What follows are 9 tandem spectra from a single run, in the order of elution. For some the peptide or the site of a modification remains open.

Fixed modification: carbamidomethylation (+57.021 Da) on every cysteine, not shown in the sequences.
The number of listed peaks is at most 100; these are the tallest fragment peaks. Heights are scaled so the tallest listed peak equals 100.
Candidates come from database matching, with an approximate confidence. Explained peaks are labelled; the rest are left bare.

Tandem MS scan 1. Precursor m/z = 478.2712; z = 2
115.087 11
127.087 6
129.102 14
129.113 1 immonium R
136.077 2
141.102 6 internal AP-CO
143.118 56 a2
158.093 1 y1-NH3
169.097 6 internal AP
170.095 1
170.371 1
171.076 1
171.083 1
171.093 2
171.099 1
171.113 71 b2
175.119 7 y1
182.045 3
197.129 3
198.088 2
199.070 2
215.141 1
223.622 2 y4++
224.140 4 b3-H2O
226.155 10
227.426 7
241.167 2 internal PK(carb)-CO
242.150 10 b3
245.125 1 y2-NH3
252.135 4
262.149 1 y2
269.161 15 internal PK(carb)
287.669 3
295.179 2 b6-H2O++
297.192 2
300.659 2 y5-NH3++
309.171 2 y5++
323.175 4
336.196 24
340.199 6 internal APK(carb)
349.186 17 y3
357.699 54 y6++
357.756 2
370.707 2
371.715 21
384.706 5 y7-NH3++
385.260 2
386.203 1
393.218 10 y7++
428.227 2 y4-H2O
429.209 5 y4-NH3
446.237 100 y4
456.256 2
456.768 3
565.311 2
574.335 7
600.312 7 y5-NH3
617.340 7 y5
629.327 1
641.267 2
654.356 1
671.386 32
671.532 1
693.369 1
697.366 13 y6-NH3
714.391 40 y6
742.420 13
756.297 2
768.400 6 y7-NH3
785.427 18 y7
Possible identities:
1) AVAPK(carb)PSSR: 90%
Formula: C40H70N14O13 | Precursor error: +3.3 ppm | Protein's organism: Homo sapiens

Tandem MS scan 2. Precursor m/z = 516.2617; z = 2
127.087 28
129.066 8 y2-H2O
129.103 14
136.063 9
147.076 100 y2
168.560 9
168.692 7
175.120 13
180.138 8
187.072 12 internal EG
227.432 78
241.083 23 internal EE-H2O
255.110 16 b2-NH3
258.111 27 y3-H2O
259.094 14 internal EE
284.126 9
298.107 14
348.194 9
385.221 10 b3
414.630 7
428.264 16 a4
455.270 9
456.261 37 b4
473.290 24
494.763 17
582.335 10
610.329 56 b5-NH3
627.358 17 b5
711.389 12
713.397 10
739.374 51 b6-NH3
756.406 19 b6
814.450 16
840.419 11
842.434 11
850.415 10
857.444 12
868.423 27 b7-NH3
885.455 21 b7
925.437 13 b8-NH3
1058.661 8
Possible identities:
1) DRIAK(carb)EEGA: 90%
Formula: C41H70N14O17 | Precursor error: +4.4 ppm | Protein's organism: Homo sapiens

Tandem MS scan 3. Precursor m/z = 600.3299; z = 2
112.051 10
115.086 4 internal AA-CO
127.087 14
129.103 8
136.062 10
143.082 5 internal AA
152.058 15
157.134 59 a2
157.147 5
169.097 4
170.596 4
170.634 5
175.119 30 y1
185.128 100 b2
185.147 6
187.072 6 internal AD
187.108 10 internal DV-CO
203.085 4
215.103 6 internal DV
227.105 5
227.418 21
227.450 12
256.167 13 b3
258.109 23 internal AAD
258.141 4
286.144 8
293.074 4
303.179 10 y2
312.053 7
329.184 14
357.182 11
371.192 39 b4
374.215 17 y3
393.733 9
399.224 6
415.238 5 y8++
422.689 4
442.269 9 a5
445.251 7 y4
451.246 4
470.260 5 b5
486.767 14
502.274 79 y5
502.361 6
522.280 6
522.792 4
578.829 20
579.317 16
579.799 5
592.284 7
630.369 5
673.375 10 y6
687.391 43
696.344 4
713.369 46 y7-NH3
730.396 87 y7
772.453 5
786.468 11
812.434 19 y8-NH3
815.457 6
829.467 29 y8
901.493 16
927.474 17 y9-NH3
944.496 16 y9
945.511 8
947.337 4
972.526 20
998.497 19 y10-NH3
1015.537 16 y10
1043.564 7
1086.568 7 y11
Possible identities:
1) LAADVGK(carb)GAAQR: 90%
Formula: C49H86N18O17 | Precursor error: +2.8 ppm | Protein's organism: Homo sapiens

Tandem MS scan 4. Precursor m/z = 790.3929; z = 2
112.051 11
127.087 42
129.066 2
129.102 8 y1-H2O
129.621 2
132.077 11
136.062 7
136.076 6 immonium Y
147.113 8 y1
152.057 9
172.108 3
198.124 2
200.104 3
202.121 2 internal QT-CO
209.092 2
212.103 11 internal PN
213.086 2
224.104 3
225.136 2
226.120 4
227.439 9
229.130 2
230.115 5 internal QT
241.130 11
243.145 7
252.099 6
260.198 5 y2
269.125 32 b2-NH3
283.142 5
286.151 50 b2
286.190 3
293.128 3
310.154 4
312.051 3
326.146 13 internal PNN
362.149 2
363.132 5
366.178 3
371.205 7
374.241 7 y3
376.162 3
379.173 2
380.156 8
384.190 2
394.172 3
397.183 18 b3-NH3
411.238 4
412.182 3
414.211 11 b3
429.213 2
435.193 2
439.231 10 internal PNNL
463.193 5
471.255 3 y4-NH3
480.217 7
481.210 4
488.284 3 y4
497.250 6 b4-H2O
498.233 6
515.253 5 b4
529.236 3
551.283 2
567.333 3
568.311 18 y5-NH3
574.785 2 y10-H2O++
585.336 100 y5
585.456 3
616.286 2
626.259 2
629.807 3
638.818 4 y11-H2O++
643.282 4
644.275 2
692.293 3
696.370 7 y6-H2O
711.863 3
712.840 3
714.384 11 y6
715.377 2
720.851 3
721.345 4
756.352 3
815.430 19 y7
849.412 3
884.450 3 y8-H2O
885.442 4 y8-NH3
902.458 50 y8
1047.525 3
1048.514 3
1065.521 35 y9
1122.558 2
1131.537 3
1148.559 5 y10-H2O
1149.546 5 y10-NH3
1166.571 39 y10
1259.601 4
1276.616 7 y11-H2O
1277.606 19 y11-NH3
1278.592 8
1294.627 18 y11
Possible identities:
1) NK(carb)QTYSTEPNNLK: 90%
Formula: C66H106N20O25 | Precursor error: +4.7 ppm | Protein's organism: Homo sapiens

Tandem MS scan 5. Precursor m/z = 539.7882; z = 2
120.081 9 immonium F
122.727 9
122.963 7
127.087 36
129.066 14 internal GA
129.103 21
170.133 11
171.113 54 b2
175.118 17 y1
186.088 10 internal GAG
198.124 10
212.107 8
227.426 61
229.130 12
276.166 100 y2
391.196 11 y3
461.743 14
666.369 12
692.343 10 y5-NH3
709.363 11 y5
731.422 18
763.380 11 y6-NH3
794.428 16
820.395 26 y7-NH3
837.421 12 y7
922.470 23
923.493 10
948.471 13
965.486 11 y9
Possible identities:
1) LGAGAK(carb)FDTR: 85%
Formula: C46H75N15O15 | Precursor error: +4.8 ppm | Protein's organism: Homo sapiens

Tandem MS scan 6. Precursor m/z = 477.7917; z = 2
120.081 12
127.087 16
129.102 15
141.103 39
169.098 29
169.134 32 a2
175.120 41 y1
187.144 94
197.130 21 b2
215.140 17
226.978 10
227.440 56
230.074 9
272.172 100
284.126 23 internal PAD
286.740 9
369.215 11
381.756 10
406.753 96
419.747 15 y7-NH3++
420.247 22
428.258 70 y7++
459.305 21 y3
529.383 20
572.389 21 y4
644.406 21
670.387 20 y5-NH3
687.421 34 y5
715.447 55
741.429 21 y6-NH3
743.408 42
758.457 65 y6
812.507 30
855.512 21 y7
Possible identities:
1) VPADLLK(carb)R: 85%
Formula: C42H75N13O12 | Precursor error: +3.2 ppm | Protein's organism: Homo sapiens

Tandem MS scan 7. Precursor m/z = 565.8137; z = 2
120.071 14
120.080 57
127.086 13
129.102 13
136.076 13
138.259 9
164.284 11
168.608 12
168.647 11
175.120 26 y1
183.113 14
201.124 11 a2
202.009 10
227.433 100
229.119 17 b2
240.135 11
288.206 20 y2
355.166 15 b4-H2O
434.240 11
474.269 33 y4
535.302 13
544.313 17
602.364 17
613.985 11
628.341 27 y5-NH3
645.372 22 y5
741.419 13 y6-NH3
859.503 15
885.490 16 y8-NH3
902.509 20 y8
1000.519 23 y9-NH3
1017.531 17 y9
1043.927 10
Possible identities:
1) LDGSIK(carb)GELR: 45%
2) LDGSIK(carb)GEIR: 45%
These differ only by I and L, which have the same mass.

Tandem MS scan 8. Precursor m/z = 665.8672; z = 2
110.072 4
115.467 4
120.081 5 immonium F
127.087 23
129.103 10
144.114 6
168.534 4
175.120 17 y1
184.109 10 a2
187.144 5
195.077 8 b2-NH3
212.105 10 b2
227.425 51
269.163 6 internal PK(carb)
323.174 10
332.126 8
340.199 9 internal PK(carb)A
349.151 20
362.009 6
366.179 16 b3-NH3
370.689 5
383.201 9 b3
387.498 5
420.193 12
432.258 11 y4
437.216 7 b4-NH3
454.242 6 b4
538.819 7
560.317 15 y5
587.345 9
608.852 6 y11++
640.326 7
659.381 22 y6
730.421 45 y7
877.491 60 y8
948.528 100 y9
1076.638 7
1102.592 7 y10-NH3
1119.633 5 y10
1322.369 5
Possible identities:
1) NPK(carb)AFAVQSAVR: 90%
Formula: C58H95N19O17 | Precursor error: +3.4 ppm | Protein's organism: Homo sapiens

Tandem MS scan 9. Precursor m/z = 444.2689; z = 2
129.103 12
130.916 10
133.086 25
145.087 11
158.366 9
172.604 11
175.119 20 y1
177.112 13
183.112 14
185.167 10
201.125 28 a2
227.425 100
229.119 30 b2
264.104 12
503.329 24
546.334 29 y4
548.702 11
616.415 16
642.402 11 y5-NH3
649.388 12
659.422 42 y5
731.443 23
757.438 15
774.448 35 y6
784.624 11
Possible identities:
1) LDLSK(carb)LR: 90%
Formula: C38H70N12O12 | Precursor error: -0.4 ppm | Protein's organism: Homo sapiens

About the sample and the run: Taxonomy: Homo sapiens. The study identifies proteins associated with polyG intranuclear inclusions, relevant to neuronal intranuclear inclusion disease. HEK293T cells expressing nuclear-localized polyG–EGFP were lysed and the inclusions were purified by differential centrifugation and high-salt and sarcosyl washes, then analysed by proteomics. Digest: trypsin. Fragmentation by HCD; spectra measured on timsTOF Pro.